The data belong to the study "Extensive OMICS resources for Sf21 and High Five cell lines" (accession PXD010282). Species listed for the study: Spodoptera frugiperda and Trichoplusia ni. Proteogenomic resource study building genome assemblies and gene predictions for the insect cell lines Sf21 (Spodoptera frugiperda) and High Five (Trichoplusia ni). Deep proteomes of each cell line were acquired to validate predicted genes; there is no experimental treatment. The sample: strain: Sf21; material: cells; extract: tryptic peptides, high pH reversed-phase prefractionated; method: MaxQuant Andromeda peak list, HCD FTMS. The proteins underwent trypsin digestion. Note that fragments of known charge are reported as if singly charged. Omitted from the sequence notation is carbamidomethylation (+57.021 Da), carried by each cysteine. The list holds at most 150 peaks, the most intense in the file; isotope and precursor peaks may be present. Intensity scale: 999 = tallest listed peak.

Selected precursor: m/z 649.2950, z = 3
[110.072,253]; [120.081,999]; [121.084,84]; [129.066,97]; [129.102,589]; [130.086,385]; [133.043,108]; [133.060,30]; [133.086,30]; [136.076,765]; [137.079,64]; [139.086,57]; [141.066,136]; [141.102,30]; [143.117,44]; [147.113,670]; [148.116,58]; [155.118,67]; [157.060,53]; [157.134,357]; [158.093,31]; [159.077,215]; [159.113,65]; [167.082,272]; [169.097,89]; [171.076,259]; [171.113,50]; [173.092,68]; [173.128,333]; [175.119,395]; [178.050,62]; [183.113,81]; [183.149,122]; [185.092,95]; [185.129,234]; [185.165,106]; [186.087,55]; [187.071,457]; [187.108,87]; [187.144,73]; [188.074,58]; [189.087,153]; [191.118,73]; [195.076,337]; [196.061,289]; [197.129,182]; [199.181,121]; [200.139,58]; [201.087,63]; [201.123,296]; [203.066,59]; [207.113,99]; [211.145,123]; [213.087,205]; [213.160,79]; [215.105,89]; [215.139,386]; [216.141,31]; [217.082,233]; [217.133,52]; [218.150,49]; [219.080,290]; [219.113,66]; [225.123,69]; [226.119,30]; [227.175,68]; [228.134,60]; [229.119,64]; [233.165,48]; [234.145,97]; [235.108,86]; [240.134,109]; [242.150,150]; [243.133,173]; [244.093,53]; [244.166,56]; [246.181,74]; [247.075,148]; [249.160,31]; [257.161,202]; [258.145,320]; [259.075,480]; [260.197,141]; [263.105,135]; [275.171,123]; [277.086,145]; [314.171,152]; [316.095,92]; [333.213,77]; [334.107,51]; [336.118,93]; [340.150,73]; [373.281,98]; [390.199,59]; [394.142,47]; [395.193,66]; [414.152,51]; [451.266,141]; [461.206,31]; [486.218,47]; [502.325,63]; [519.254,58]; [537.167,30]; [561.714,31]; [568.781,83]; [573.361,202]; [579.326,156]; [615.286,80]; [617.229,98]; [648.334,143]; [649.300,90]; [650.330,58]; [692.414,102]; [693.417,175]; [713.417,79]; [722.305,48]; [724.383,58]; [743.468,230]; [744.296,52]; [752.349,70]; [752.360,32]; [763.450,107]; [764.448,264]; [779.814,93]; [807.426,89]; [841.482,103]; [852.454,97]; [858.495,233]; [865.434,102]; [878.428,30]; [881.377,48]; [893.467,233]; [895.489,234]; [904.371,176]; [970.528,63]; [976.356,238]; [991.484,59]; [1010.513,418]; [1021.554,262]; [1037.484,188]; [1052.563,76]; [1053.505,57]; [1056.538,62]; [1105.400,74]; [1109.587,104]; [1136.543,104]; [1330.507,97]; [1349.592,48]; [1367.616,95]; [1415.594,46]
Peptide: IAFSCPFDEQPIIDQK + a calcium ion in place of two protons (+37.947 Da) (site open) (very likely, 90%)
Peak assignments: immonium F at 120.081; y1 at 147.113; y1-H2O at 129.102; y1-NH3 at 130.086; a2 at 157.134; y2-NH3 at 258.145; b8 at 976.356; b2 at 185.129; y2-H2O at 257.161; y2 at 275.171; immonium C(cam) at 133.043; y7 at 841.482; b11 at 1330.507; y11 at 1367.616; immonium F 13C at 121.084; y6 at 713.417; b9 at 1105.400; y8 at 970.528; y3 at 390.199; y1 13C at 148.116; y14 2+ at 881.377; y11-H2O at 1349.592